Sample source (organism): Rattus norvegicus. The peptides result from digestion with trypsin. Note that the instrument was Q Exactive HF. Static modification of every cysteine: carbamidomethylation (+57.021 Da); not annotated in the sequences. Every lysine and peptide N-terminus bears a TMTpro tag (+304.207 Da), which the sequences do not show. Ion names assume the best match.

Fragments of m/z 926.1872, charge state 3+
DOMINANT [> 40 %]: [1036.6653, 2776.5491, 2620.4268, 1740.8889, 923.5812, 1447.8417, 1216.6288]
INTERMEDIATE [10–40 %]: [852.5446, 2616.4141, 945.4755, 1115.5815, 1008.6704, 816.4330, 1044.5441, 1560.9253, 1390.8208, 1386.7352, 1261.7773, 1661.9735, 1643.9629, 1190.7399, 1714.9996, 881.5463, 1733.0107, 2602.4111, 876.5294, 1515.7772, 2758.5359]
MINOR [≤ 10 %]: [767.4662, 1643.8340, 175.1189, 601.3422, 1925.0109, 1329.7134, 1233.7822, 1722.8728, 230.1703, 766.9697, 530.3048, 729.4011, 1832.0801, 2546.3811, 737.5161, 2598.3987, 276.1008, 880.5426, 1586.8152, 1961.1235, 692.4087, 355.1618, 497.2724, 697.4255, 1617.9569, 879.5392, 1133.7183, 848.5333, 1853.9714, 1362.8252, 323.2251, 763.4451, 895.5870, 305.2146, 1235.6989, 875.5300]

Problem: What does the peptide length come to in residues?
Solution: Residue count: 22.

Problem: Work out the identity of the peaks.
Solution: 175.1189 y1 +R; 530.3048 y5; 601.3422 y6 +A; 729.4011 y7 +Q; 816.4330 y8 +S; 945.4755 y9 +E; 1044.5441 y10 +V; 1115.5815 y11 +A; 1216.6288 y12 +T; 1329.7134 y13 +L; 1386.7352 y14 +G; 1515.7772 y15 +E; 1586.8152 y16 +A; 1643.8340 y17 +G; 1740.8889 y18 +P; 1853.9714 y19 +L; 1925.0109 y20 +A; 737.5161 b1 +K; 852.5446 b2 +D; 923.5812 b3 +A; 1036.6653 b4 +L; 1133.7183 b5 +P; 1190.7399 b6 +G; 1261.7773 b7 +A; 1390.8208 b8 +E; 1447.8417 b9 +G; 1560.9253 b10 +L; 1661.9735 b11 +T; 1733.0107 b12 +A; 1832.0801 b13 +V; 1961.1235 b14 +E; 1722.8728 y18-18; 1643.9629 b11-18; 1714.9996 b12-18; 895.5870 a3; 1008.6704 a4; 1233.7822 a7; 1362.8252 a8; 2776.5491 parent; 355.1618 int(PGAE); 305.2146 tag ion

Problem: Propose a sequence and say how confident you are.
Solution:
  KDALPGAEGLTAVESQAGNLAR: confident, 99%

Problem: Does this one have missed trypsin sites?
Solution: Cleavage was missed after K1, for a total of 1.

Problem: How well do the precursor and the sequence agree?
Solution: Calc. m/z 926.1865, error +0.8 ppm.